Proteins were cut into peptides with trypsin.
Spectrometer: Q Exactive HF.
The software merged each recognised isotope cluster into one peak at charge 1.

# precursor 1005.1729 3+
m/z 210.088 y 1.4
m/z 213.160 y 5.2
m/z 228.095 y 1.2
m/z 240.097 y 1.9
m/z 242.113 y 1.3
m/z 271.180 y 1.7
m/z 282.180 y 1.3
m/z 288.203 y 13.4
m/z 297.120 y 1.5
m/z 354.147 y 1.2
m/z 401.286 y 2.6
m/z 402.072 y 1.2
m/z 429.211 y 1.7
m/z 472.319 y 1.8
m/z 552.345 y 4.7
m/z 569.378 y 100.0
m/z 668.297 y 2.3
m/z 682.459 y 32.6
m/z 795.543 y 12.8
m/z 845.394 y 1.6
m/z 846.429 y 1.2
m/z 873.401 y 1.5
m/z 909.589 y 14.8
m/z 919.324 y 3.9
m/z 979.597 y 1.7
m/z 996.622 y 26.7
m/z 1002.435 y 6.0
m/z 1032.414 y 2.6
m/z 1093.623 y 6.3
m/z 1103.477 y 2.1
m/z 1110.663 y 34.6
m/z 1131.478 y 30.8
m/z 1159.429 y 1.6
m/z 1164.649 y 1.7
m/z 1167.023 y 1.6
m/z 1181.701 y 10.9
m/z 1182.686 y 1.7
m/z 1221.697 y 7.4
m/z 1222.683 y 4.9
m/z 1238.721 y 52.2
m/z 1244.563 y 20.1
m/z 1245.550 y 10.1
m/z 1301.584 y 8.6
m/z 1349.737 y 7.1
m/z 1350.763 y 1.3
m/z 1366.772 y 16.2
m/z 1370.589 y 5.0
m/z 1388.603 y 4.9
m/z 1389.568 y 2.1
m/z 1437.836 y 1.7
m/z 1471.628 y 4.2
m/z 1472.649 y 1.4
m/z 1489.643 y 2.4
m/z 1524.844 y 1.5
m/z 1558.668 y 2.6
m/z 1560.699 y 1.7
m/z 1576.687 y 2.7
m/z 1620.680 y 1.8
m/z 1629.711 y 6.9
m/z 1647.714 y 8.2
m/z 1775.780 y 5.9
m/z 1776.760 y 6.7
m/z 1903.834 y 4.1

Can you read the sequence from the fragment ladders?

Neutral mass 3012.497 Da (precursor m/z 1005.1729, 3+).

y ladder from the C-terminus, baseline water + proton = 19.018:
y2 288.203: +269.185 = maybe L/I + R; order not shown
y3 401.286: +113.083 = L/I
y4 472.319: +71.033 = A
y5 569.378: +97.059 = P
y6 682.459: +113.081 = L/I
y7 795.543: +113.084 = L/I
y8 909.589: +114.046 = N
y9 996.622: +87.033 = S
y10 1110.663: +114.041 = N
y11 1181.701: +71.038 = A
y12 1238.721: +57.020 = G
y13 1366.772: +128.051 = Q
y15 1524.844: +158.072 = maybe A + S, or G + T; order not shown
Last y ion to MH+: 1488.66 = a gap (residues unknown)

b-ion series, N-terminus onward, starting at 1.007 (a proton):
b2 213.160: +212.153 = maybe L/I + V; order not shown
b? 873.401: +660.241 = a gap (residues unknown)
b? 1002.435: +129.034 = E
b? 1131.478: +129.043 = E
b? 1244.563: +113.085 = L/I
b? 1301.584: +57.021 = G
b? 1388.603: +87.019 = S
b? 1489.643: +101.040 = T
b? 1576.687: +87.044 = S
b? 1647.714: +71.027 = A
b? 1775.780: +128.066 = Q
b? 1903.834: +128.054 = maybe Q, or A + G; order not shown

Combined: {212.153}{660.241}EELGSTSAQGANSNLLPAL{269.185}. These steps give only the mass of each gap. L = Leu or Ile.

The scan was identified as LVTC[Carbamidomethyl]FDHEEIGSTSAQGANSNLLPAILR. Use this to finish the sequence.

212.153 = LV (calculated 212.152)
660.241 = TC[Carbamidomethyl]FDH (calculated 660.233)
269.185 = LR (calculated 269.185)
The peptide's calculated mass is 3012.497 Da.

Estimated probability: 99%
Ion assignments: b2 (213.160) | y2-NH3 (271.180) | internal-LPA (282.180) | y2 (288.203) | y3 (401.286) | internal-NSNL (429.211) | y4 (472.319) | y5-NH3 (552.345) | y5 (569.378) | y6 (682.459) | y7 (795.543) | a7 (845.394) | b7 (873.401) | y8 (909.589) | y9-NH3 (979.597) | y9 (996.622) | b8 (1002.435) | y10-NH3 (1093.623) | a9 (1103.477) | y10 (1110.663) | b9 (1131.478) | y11 (1181.701) | y12-NH3 (1221.697) | y12 (1238.721) | b10 (1244.563) | b11 (1301.584) | y13-NH3 (1349.737) | y13 (1366.772) | b12-H2O (1370.589) | b12 (1388.603) | b13 (1489.643) | y15 (1524.844) | b14-H2O (1558.668) | b14 (1576.687) | b15-H2O (1629.711) | b15 (1647.714) | b16 (1775.780) | b18 (1903.834)